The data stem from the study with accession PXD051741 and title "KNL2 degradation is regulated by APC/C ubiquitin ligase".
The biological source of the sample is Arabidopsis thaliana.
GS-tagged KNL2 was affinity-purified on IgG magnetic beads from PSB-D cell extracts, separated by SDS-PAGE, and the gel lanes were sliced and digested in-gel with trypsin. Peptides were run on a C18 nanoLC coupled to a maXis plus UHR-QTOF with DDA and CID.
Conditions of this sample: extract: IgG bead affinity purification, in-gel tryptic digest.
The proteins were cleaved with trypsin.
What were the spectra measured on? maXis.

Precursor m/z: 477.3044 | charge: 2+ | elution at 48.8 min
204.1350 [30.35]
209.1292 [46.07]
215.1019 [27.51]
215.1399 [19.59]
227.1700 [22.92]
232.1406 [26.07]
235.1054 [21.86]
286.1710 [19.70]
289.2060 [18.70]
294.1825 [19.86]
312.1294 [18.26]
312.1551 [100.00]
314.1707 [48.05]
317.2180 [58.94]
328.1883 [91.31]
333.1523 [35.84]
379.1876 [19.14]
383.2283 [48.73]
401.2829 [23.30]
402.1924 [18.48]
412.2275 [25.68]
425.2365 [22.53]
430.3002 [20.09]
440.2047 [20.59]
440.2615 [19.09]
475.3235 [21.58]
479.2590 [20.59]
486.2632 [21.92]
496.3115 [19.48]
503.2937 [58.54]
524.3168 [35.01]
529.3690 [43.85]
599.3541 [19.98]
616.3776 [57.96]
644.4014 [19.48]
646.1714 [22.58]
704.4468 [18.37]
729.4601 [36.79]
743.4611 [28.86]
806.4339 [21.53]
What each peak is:
204.1350	y2
312.1551	int. PVD
314.1707	int. VDV
317.2180	y3
328.1883	int. DVL
425.2365	b4
430.3002	y4
496.3115	a5
524.3168	b5
529.3690	y5
644.4014	y6
743.4611	y7
Best hit: LPVDVLIGK
P(correct): 99%
Formula: C45H80N10O12; Precursor mass error: -1.5 ppm; Explained intensity: 41%; Bond coverage: 6 of 8; Precursor neutral mass: 952.594 Da; Order taken from the database: L1-P2, G8-K9